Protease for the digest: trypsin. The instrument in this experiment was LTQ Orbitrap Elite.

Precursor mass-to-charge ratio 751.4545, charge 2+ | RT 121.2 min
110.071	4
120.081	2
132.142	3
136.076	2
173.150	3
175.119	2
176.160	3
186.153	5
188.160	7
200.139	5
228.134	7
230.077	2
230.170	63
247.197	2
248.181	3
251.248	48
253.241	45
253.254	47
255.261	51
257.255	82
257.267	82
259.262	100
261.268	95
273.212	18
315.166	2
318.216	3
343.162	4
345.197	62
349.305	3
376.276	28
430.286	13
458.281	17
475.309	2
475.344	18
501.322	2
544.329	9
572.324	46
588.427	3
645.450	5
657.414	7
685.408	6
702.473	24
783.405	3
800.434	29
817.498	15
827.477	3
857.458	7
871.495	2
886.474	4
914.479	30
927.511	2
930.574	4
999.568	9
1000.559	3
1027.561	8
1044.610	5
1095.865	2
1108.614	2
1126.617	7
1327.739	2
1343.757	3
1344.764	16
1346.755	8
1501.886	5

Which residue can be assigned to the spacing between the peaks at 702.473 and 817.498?
Between the peaks lies a gap of 115.025, matching aspartate (D), for which the residue mass is 115.027.

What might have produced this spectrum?
[TMT6plex]-DLNIDGGIVK[TMT6plex]
Confidence: near certain

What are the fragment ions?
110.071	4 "?"
120.081	2 "?"
132.142	3 "?"
136.076	2 "?"
173.150	3 "?"
175.119	2 "?"
176.160	3 "?"
186.153	5 "?"
188.160	7 "?"
200.139	5 "?"
228.134	7 "internal GGI"
230.077	2 "internal DGG"
230.170	63 "tag ion"
247.197	2 "?"
248.181	3 "?"
251.248	48 "?"
253.241	45 "?"
253.254	47 "?"
255.261	51 "?"
257.255	82 "?"
257.267	82 "?"
259.262	100 "?"
261.268	95 "?"
273.212	18 "?"
315.166	2 "?"
318.216	3 "?"
343.162	4 "internal NID"
345.197	62 "b1"
349.305	3 "?"
376.276	28 "y1"
430.286	13 "a2"
458.281	17 "b2"
475.309	2 "?"
475.344	18 "y2"
501.322	2 "?"
544.329	9 "a3"
572.324	46 "b3"
588.427	3 "y3"
645.450	5 "y4"
657.414	7 "a4"
685.408	6 "b4"
702.473	24 "y5"
783.405	3 "b5-NH3"
800.434	29 "b5"
817.498	15 "y6"
827.477	3 "?"
857.458	7 "b6"
871.495	2 "?"
886.474	4 "?"
914.479	30 "b7"
927.511	2 "?"
930.574	4 "y7"
999.568	9 "a8"
1000.559	3 "?"
1027.561	8 "b8"
1044.610	5 "?"
1095.865	2 "?"
1108.614	2 "b9-H2O"
1126.617	7 "?"
1327.739	2 "?"
1343.757	3 "?"
1344.764	16 "?"
1346.755	8 "?"
1501.886	5 "?"